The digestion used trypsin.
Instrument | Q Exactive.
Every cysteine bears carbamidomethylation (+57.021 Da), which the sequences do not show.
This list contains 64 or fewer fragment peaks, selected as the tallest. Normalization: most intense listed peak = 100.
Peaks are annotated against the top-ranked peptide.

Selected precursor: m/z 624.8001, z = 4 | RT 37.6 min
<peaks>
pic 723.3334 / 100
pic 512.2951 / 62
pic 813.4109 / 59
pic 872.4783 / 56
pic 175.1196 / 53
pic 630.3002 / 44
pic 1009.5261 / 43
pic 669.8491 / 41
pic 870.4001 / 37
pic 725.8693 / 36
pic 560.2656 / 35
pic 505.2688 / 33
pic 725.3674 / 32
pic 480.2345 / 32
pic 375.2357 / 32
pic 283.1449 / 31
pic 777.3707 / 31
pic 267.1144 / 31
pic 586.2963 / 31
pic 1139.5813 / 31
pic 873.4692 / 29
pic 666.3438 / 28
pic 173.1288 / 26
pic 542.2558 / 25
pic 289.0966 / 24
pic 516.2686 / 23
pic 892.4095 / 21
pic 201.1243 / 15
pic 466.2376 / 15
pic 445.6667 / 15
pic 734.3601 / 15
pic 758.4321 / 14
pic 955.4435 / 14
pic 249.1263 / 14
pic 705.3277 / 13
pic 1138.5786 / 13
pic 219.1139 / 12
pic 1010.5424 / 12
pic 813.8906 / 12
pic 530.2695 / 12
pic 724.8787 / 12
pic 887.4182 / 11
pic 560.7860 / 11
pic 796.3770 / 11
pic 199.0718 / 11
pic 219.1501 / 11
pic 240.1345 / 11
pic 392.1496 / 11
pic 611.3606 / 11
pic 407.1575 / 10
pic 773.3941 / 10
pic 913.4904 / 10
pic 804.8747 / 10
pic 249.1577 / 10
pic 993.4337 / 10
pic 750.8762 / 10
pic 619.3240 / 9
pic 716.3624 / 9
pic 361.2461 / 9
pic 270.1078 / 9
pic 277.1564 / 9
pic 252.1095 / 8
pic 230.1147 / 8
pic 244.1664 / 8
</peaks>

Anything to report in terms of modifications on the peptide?
No, nothing to report.

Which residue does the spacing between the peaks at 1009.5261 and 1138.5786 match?
Here the gap is 129.0525, a match for glutamate (E) with its residue mass of 129.0426.

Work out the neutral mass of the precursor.
From (m/z − 1.00728) × 4 we get 2495.171 Da.

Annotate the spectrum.
internal TV-CO at 173.1288, y1 at 175.1196, internal TV at 201.1243, b5²⁺ at 230.1147, internal HN at 252.1095, internal CQ at 289.0966, y3 at 375.2357, y8²⁺ at 505.2688, y4 at 512.2951, b6-H2O at 542.2558, b6 at 560.2656, y9-H2O²⁺ at 560.7860, y5 at 611.3606, y10²⁺ at 619.3240, y11²⁺ at 669.8491, b7-H2O at 705.3277, b7 at 723.3334, y12-H2O²⁺ at 724.8787, y12-NH3²⁺ at 725.3674, y12-NH3²⁺+i at 725.8693, y6 at 758.4321, y13-H2O²⁺ at 804.8747, y13²⁺ at 813.8906, b8 at 870.4001, y7 at 872.4783, y14²⁺ at 887.4182, y8 at 1009.5261, y9 at 1138.5786

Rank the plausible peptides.
  KSDAGTYFCQTVEHNFVHTVR	99%

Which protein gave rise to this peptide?
Semaphorin-3E (Sema3e, P70275), residues 646 to 666.

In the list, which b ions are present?
b5, b6, b7 and b8.

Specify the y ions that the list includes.
y1, y3, y4, y5, y6, y7, y8, y9, y10, y11, y13 and y14.